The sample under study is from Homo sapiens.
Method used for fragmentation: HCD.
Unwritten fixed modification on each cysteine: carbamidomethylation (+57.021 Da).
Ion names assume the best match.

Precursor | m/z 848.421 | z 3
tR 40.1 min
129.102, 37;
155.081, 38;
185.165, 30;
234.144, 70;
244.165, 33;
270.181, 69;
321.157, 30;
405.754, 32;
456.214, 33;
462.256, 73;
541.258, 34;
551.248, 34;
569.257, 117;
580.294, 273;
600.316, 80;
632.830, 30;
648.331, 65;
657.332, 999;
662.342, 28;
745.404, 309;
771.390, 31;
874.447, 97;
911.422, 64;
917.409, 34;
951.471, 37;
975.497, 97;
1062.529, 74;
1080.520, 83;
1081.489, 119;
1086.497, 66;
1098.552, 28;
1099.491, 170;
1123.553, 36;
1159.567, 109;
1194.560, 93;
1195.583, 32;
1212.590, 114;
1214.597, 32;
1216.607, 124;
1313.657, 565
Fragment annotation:
234.14: y2
462.26: y4
745.40: y7
874.45: y8
975.50: y9
1062.53: y10
1159.57: y11
580.29: y11++
1216.61: y12
1313.66: y13
657.33: y13++
129.10: y1-H2O
648.33: y13-H2O++
911.42: b11-H2O
1099.49: b13-H2O
1212.59: b14-H2O
155.08: internal GP
569.26: internal PGPSTE
Best hit: AATGTGQGPSTSTIPGPSTEPSVVESK
Confidence: 90%
Modified residues: none; Explained intensity: 77%; Neutral mass: 2542.241 Da